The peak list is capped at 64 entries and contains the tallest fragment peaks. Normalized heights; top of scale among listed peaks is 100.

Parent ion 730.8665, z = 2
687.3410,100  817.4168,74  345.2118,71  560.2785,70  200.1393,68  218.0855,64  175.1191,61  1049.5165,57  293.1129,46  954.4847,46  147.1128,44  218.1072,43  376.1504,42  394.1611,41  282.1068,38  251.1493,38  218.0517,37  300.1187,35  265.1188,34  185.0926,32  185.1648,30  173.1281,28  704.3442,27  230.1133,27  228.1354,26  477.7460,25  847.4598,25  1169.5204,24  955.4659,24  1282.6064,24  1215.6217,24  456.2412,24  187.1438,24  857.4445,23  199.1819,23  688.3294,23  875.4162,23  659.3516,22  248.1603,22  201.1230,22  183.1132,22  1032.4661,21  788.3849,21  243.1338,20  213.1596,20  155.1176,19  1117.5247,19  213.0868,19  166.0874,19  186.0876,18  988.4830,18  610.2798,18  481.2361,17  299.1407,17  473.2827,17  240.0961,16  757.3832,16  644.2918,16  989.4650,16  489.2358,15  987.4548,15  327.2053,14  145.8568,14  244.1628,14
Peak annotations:
147.1128  y1
248.1603  y2
265.1188  a2
293.1129  b2
327.2053  y3-H2O
345.2118  y3
376.1504  b3-H2O
394.1611  b3
456.2412  y4-H2O
477.7460  y8++
481.2361  internal ETIH
489.2358  b4-H2O
644.2918  b5
704.3442  y6
757.3832  b6
817.4168  y7
954.4847  y8
Possible identities: {"YETIHLTEEPTK": 0.99}
Elemental formula: C65H101N15O23 | Calculated monoisotopic mass: 1459.7195 Da | Cleavages seen: 8 of 11 | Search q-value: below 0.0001 | Source protein: Activity-dependent neuroprotector homeobox protein (ADNP, Q9H2P0) | Measured neutral mass: 1459.718 Da | Residues the ladder does not order: Y1-E2, T7-E9

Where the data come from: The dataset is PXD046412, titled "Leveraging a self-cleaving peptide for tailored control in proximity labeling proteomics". Organism of origin: Homo sapiens. The sample: material: cells; extract: streptavidin pull-down of biotinylated proteins. Enzyme: trypsin. Acquired on Q Exactive HF. Where isotope peaks gave a fragment's charge, it was converted to its singly charged m/z.